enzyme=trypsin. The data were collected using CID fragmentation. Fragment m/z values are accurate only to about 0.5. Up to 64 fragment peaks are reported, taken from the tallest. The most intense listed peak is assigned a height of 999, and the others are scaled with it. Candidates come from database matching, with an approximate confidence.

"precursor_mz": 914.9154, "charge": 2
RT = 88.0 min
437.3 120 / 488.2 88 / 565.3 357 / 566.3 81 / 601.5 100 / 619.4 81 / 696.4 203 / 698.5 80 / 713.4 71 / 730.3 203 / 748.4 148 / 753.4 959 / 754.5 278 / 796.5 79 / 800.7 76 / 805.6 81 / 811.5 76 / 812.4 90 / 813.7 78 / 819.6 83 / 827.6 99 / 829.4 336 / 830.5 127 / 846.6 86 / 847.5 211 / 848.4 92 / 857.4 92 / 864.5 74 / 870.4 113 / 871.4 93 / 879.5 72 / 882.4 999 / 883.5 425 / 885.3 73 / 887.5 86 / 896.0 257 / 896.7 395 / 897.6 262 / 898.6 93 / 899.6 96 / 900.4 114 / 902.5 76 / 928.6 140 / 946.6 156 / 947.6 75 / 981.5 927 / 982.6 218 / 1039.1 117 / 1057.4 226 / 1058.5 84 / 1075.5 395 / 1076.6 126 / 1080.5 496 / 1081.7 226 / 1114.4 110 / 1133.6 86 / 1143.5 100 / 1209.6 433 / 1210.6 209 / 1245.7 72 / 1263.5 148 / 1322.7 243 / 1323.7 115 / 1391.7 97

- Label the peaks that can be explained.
  y3 +FDR (437.3) | y7 (883.5) | b5 (619.4) | b7 +DL (847.5) | b8 +V (946.6) | b9 +E (1075.5) | b11 +GM (1263.5) | b4-H2O (488.2) | b7-H2O (829.4) | b8-H2O (928.6) | b9-H2O (1057.4) | b11-H2O (1245.7) | b7-H2O+i (830.5) | b7+i (848.4) | b8+i (947.6) | b9+i (1076.6)

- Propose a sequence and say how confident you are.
  1. M[+15.9949]QTELDLVEGMEFDR, 0.90

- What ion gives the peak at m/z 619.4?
  The peak at m/z 619.4 is the ion b5, which here means the first 5 residues (MQTEL), charge 1+.

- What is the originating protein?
  Chaperonin GroEL (groEL, A0A1M5YVS5, Butyrivibrio fibrisolvens), residues 181 to 195.

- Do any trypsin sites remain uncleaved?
  Missed cleavages: none.

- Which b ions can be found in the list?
  b5, b7, b8, b9 and b11.